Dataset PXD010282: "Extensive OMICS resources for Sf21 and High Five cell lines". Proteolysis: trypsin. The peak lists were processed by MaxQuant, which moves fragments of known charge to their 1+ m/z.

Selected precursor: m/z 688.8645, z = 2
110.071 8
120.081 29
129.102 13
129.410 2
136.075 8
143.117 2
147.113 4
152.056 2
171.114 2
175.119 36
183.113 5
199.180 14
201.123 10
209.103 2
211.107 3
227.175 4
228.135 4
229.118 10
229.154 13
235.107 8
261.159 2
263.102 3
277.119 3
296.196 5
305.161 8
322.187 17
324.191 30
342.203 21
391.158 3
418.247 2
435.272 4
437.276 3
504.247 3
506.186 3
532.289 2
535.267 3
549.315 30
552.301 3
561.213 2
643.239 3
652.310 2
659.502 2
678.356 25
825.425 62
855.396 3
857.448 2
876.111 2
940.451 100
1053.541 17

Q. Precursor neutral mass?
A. The neutral mass is 1375.714 Da, from (m/z − 1.00728) × 2.

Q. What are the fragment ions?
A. 175.119 (y1) | 322.187 (y2) | 435.272 (y3) | 549.315 (y4) | 678.356 (y5) | 825.425 (y6) | 940.451 (y7) | 1053.541 (y8) | 211.107 (b2) | 324.191 (b3) | 437.276 (b4) | 552.301 (b5) | 305.161 (y2-NH3) | 418.247 (y3-NH3) | 532.289 (y4-NH3) | 183.113 (a2) | 296.196 (a3) | 199.180 (internal LL-CO) | 201.123 (internal LD-CO) | 227.175 (internal LL) | 228.135 (internal NL) | 229.118 (internal LD) | 235.107 (internal DF-CO) | 261.159 (internal LF) | 263.102 (internal DF) | 277.119 (internal FE) | 342.203 (internal LLD) | 391.158 (internal FEN) | 504.247 (internal FENL) | 506.186 (internal DFEN) | 120.081 (imm F)

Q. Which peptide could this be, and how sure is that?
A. [Gln->pyro-Glu]-QVLLDFENLFR
How sure: confident, 99%

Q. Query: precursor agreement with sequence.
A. From the calculated m/z, 688.8641, an error of +0.6 ppm follows.

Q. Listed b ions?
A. b2, b3, b4 and b5.

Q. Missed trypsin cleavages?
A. The peptide contains none.

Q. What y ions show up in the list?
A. y1, y2, y3, y4, y5, y6, y7 and y8.